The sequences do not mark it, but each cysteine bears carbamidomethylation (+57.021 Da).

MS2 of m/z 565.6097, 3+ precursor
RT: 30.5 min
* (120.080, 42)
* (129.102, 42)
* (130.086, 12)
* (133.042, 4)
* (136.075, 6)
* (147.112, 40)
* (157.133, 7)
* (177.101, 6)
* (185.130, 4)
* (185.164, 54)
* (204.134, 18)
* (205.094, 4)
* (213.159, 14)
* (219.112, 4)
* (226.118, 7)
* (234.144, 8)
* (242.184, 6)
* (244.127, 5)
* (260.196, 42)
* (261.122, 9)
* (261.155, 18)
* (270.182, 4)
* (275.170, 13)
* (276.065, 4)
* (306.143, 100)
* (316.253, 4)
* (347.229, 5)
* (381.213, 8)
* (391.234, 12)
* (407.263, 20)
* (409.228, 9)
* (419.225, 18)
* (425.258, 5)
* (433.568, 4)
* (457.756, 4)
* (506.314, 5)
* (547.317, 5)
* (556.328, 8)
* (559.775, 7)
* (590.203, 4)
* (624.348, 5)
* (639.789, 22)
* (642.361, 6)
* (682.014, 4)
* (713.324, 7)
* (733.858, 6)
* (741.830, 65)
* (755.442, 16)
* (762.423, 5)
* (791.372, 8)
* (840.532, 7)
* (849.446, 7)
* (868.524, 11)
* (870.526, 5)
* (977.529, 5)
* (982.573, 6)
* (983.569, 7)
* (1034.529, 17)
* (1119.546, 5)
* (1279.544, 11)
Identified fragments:
120.080,imm. F
129.102,y1-H2O
130.086,y1-NH3
133.042,imm. C(cam)
147.112,y1
185.164,a2
204.134,y2
213.159,b2
242.184,a3
270.182,b3
275.170,y3
409.228,y8^2
559.775,y11^2
639.789,y12^2
713.324,y13^2
741.830,y14^2
791.372,y15^2
Call: LVGFCDADSRGEIAGK
Reliability: firm
Elemental formula: C71H115N21O25S | Error: -1.2 ppm | Backbone bonds with an ion: 9 of 15 | Neutral mass: 1693.807 Da

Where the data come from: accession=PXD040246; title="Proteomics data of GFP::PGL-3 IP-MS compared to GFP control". Sample species: Caenorhabditis elegans. Recorded for this sample: material: embryos; treatment: heat stress (26 °C); extract: GFP-Trap immunoprecipitation. Digested with trypsin. Recorded with HCD fragmentation (instrument: Orbitrap Exploris 480).